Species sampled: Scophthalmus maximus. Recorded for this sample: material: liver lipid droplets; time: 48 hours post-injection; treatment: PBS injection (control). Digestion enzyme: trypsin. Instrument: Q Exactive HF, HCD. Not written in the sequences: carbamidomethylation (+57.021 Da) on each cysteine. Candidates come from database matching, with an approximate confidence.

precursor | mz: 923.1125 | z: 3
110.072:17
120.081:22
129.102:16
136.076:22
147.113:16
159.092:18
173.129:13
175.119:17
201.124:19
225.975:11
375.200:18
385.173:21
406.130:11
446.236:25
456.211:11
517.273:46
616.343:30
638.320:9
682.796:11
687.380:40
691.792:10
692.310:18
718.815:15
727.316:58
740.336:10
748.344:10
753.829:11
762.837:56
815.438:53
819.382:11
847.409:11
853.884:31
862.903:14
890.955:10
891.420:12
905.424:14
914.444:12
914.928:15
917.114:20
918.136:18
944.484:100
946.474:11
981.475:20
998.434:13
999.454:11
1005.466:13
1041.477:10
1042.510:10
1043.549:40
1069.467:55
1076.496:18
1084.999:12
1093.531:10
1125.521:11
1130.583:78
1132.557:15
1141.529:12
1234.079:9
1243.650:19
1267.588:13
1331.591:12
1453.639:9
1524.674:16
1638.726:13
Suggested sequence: M[Oxidation]EEINEHVAPSEAALSVEQAVAAAER, 99%
Monoisotopic mass: 2766.3130 Da
Precursor mass error: +1.0 ppm
Order not fixed by the main ion series: M1-E3, I4-V8, P10-E12, A24-E25
Annotation:
110.072:17 immonium H
120.081:22 unknown
129.102:16 unknown
136.076:22 unknown
147.113:16 unknown
159.092:18 unknown
173.129:13 LS-CO internal
175.119:17 y1
201.124:19 LS internal
225.975:11 unknown
375.200:18 y3
385.173:21 APSE internal
406.130:11 b3
446.236:25 y4
456.211:11 PSEAA internal
517.273:46 y5
616.343:30 y6
638.320:9 unknown
682.796:11 b12-H2O++
687.380:40 y7
691.792:10 b12++
692.310:18 unknown
718.815:15 b13-NH3++
727.316:58 b13++
740.336:10 unknown
748.344:10 unknown
753.829:11 b14-H2O++
762.837:56 b14++
815.438:53 y8
819.382:11 b15++
847.409:11 unknown
853.884:31 b16-H2O++
862.903:14 b16++
890.955:10 unknown
891.420:12 unknown
905.424:14 unknown
914.444:12 unknown
914.928:15 unknown
917.114:20 precursor-H2O+++
918.136:18 unknown
944.484:100 y9
946.474:11 unknown
981.475:20 unknown
998.434:13 b8
999.454:11 unknown
1005.466:13 b9-CH4SO
1041.477:10 a9
1042.510:10 unknown
1043.549:40 y10
1069.467:55 b9
1076.496:18 b20++
1084.999:12 unknown
1093.531:10 unknown
1125.521:11 unknown
1130.583:78 y11
1132.557:15 unknown
1141.529:12 unknown
1234.079:9 unknown
1243.650:19 y12
1267.588:13 unknown
1331.591:12 unknown
1453.639:9 b13
1524.674:16 b14
1638.726:13 unknown